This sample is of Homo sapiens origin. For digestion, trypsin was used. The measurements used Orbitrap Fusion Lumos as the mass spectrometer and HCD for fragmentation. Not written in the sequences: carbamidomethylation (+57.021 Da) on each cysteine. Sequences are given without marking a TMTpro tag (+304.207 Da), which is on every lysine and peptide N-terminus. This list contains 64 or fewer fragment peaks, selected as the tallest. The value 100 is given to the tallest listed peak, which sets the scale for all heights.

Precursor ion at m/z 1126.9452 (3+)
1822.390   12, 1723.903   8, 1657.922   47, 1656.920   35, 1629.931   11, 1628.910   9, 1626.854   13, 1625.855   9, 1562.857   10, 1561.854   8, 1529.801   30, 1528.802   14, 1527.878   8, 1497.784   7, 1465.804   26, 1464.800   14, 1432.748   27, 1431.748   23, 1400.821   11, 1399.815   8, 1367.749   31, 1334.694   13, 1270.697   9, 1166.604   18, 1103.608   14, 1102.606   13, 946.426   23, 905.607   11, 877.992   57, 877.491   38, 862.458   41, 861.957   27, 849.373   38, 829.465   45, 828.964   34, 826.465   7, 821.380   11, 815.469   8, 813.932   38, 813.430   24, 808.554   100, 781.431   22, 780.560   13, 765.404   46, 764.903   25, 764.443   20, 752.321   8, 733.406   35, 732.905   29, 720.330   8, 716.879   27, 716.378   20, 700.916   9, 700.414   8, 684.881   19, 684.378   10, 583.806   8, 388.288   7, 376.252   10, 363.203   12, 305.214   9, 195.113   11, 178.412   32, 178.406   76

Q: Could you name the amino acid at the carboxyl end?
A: Lysine, symbol K.

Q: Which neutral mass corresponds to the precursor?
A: First m/z − 1.00728, then × 3: 3377.814 Da.

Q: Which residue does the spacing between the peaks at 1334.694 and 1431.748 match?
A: Spacing 97.054 -> proline (P), residue mass 97.053.

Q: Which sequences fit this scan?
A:
- AKPPPGGGEQEPPPPPAPQDVEM(ox)K - 99%

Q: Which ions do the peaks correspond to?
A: 826.465 y4; 1166.604 y7; 583.806 y7++; 1334.694 y9; 1431.748 y10; 716.378 y10++; 1528.802 y11; 764.903 y11++; 1625.855 y12; 813.430 y12++; 861.957 y13++; 376.252 b1; 808.554 b2; 905.607 b3; 1399.815 b9; 700.414 b9++; 1527.878 b10; 764.443 b10++; 1656.920 b11; 828.964 b11++; 877.491 b12++; 1102.606 y7-CH4SO; 1270.697 y9-CH4SO; 1367.749 y10-CH4SO; 684.378 y10-CH4SO++; 1464.800 y11-CH4SO; 732.905 y11-CH4SO++; 1561.854 y12-CH4SO; 781.431 y12-CH4SO++; 780.560 a2; 363.203 internal PPPA; 305.214 whole tag; 700.916 b9++ 13C; 716.879 y10++ 13C; 733.406 y11-CH4SO++ 13C; 765.404 y11++ 13C; 813.932 y12++ 13C; 829.465 b11++ 13C; 862.458 y13++ 13C; 877.992 b12++ 13C; 1103.608 y7-CH4SO 13C; 1400.821 b9 13C; 1432.748 y10 13C; 1562.857 y12-CH4SO 13C; 1626.854 y12 13C; 1657.922 b11 13C

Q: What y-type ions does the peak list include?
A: y4, y7, y9, y10, y11, y12 and y13.

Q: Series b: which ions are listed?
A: b1, b2, b3, b9, b10, b11 and b12.